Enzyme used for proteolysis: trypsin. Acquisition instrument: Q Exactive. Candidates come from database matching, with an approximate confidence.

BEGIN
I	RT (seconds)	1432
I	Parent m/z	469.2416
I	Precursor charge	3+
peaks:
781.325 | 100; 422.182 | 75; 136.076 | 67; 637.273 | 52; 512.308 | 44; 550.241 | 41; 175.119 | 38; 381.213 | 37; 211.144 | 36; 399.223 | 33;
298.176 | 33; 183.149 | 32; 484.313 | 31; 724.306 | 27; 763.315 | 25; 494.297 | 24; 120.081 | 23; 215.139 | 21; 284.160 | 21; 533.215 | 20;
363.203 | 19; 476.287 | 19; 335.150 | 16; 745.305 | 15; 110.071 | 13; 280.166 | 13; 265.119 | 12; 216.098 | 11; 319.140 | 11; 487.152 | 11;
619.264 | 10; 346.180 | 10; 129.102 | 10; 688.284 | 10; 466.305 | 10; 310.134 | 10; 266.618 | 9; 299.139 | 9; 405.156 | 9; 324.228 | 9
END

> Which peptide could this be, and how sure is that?
PLSTLIGSSQSC(cam)R
Confidence in the match: high
Lower-ranked matches: nothing close

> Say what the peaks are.
781.325 y7
422.182 y3
637.273 y5
512.308 b5
550.241 y4
175.119 y1
381.213 b4-H2O
211.144 b2
399.223 b4
298.176 b3
183.149 a2
484.313 a5
724.306 y6
763.315 y7-H2O
494.297 b5-H2O
215.139 int TL
533.215 y4-NH3
335.150 y2
280.166 b3-H2O
216.098 int SQ
319.140 y5++
619.264 y5-H2O
310.134 y5-H2O++
266.618 y4-H2O++
405.156 y3-NH3

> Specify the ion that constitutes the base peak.
The peak at m/z 781.325 comes from y7, that is, the last 7 residues (GSSQSCR), charge 1+.

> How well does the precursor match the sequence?
Against the calculated m/z of 469.2416, the error is -0.1 ppm.

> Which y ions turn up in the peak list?
y1, y2, y3, y4, y5, y6 and y7.

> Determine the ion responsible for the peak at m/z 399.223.
Ion: b4. m/z: 399.223. Corresponds to the first 4 residues (PLST), charge 1+.